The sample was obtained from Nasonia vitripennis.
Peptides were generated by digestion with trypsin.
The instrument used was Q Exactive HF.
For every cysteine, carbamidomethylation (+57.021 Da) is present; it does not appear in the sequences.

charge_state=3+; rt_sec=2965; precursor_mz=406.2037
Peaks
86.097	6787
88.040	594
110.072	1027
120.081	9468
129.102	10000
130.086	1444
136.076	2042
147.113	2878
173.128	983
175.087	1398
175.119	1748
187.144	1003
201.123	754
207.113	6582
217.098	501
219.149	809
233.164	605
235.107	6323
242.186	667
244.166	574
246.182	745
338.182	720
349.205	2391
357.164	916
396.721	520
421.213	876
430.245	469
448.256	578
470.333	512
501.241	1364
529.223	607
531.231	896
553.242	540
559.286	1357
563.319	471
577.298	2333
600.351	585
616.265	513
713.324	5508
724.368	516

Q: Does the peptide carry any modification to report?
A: No.

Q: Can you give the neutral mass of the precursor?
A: 1215.589 Da, the result of (m/z minus 1.00728) times 3.

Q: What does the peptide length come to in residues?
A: Peptide length = 9 residues.

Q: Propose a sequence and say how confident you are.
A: DFLKPDYYR (prob. 0.99)

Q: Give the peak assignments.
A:
175.119 y1
338.182 y2
501.241 y3
616.265 y4
713.324 y5
357.164 y5++
421.213 y6++
88.040 a1
235.107 a2
242.186 LK internal
86.097 imm L/I
120.081 imm F
136.076 imm Y